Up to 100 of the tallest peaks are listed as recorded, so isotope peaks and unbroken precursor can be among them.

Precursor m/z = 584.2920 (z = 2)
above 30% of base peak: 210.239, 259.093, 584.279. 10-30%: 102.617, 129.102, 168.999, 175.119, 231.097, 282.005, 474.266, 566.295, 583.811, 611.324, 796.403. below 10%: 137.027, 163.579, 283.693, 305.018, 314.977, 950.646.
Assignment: EEIANHGLER (0.99)
Modified residues: none | Formula: C48H78N16O18 | Calculated monoisotopic mass: 1166.5680 Da | Mass error: +1.2 ppm | Matched intensity: 36% | Cleavages seen: 5 of 9 | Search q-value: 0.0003 | Source protein: GMP synthase [glutamine-hydrolyzing] (guaA, P29727) | Organism: Bacillus subtilis
Assigned peaks: 175.119 is y1 | 231.097 is a2 | 259.093 is b2 | 474.266 is y4 | 611.324 is y5 | 796.403 is y7

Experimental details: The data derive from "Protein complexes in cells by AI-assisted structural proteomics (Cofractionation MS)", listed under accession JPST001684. Species sampled: Bacillus subtilis subsp. subtilis str. 168. Sample conditions: strain: 168. Peptides were produced with trypsin as the protease. Instrument: Q Exactive.